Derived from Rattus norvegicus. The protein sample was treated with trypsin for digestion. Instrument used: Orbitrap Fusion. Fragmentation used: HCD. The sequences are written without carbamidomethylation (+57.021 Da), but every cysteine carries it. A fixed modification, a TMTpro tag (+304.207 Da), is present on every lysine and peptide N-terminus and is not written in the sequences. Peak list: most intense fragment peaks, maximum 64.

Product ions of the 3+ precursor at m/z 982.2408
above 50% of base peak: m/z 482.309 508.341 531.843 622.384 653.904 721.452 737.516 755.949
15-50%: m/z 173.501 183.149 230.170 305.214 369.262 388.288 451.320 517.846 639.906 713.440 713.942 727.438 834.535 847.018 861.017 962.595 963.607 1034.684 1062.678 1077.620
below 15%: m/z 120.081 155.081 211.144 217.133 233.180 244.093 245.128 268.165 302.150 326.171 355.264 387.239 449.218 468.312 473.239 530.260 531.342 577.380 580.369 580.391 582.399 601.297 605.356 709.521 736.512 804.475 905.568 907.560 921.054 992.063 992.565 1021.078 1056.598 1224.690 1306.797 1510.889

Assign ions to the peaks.
451.32 y1
508.34 y2
622.38 y3
721.45 y4
834.54 y5
905.57 y6
962.60 y7
1077.62 y8
1224.69 y9
737.52 b1
369.26 b1^2+
963.61 b3
482.31 b3^2+
1062.68 b4
531.84 b4^2+
580.37 b5^2+
1306.80 b6
653.90 b6^2+
727.44 b7^2+
1510.89 b8
755.95 b8^2+
804.48 b9^2+
861.02 b10^2+
992.06 b12^2+
605.36 y3-17
709.52 a1
1034.68 a4
155.08 int. GP
183.15 int. PL-28
211.14 int. PL
217.13 int. PF-28
244.09 int. DGA
245.13 int. PF
268.17 int. GPL
302.15 int. FGP
326.17 int. PEV
449.22 int. PFFG
473.24 int. EVPF
530.26 int. PLFDG
601.30 int. PLFDGA
120.08 F immonium
305.21 whole tag
992.57 b12^2+ isotope

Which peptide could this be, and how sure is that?
KPEVPFFGPLFDGAIVNGK - firm, 99%

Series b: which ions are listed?
b1, b3, b4, b5, b6, b7, b8, b9, b10 and b12.

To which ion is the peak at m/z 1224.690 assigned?
Ion: y9. m/z: 1224.690. Corresponds to the last 9 residues (FDGAIVNGK), charge 1+.

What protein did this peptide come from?
Ral GTPase-activating protein subunit alpha-1 (Ralgapa1, O55007), residues 1947 to 1965.